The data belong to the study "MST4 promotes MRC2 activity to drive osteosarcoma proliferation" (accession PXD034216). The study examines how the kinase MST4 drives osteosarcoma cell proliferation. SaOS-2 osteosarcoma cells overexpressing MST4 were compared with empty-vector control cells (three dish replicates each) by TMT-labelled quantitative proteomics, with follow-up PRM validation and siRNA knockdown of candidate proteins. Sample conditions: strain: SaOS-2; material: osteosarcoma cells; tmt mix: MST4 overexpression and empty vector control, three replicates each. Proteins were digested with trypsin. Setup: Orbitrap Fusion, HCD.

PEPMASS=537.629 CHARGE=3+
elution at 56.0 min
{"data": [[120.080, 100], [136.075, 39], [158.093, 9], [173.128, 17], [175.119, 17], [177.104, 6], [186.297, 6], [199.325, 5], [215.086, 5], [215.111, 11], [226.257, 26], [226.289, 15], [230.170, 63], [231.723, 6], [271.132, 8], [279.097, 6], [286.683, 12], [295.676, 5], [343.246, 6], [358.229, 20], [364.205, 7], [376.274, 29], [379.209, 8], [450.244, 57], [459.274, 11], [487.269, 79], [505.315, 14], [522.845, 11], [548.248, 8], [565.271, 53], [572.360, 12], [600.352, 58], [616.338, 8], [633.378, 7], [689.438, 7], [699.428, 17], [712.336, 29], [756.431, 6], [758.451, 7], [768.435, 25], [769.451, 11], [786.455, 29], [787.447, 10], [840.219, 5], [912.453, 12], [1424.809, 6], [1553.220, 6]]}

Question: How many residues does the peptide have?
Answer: A total of 12 residues.

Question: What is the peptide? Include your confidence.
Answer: (tmt)-QEIVSLFN(deam)AFGR [0.99]

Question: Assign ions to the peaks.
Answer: 120.080 -> imm F, 158.093 -> y1-NH3, 175.119 -> y1, 215.111 -> y2-NH3, 230.170 -> cleaved tag, 358.229 -> b1, 379.209 -> y3, 450.244 -> y4, 459.274 -> a2, 487.269 -> b2, 548.248 -> y5-NH3, 565.271 -> y5, 572.360 -> a3, 600.352 -> b3, 699.428 -> b4, 712.336 -> y6, 768.435 -> b5-H2O, 786.455 -> b5, 912.453 -> y8

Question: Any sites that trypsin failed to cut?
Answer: Count: 0.